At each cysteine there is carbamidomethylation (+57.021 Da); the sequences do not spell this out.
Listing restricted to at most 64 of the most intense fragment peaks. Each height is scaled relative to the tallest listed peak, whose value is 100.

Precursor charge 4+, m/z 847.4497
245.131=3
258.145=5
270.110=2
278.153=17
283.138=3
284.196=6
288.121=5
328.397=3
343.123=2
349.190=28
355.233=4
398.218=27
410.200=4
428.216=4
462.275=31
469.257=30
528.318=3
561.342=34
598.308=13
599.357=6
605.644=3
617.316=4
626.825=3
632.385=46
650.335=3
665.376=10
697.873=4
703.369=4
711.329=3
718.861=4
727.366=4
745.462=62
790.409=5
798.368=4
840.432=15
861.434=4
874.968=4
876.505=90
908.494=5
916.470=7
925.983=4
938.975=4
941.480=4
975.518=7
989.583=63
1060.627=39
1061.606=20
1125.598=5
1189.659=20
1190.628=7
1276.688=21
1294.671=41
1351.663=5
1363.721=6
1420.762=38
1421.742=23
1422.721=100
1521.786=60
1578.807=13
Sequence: LFHAPVKDSEAVGAVGTSTVGSSEAIMLAVLAMK
Confidence: 0.99
Elemental formula: C149H248N38O47S2; Calculated monoisotopic mass: 3385.7625 Da; Error: +2.1 ppm; Share of listed intensity explained: 86%; Bond coverage: 23 of 33; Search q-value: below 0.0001; From protein: Glutamate decarboxylase (SMACR_12755, A0A8S8ZNC3); Position in protein: 133-166
Annotation: b14 1422.721 | y8 876.505 | y9 989.583 | y7 745.462 | b15 1521.786 | y6 632.385 | b12 1294.671 | y10 1060.627 | y14 1420.762 | y5 561.342 | y4 462.275 | b4 469.257 | y3 349.190 | b3 398.218 | y12 1276.688 | y11 1189.659 | y2 278.153 | b17++ 840.432 | b16 1578.807 | b11++ 598.308 | b6 665.376 | b20-NH3++ 975.518 | int LAV 284.196 | y13 1363.721 | b8 908.494 | int VGT 258.145 | int SEA 288.121 | b18-H2O++ 874.968 | b19-NH3++ 925.983 | int AVLA 355.233 | b14-NH3++ 703.369 | int IM 245.131 | int SEA-H2O 270.110

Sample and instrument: In terms of species, the sample is from Sordaria macrospora. Sample details: strain: R19027 (wild type); genotype: wild type; genome: PRJNA391581; material: mycelium; time: 7 days; medium: BMM liquid medium; method: trypsin digestion, pH 8. Cleavage enzyme: trypsin.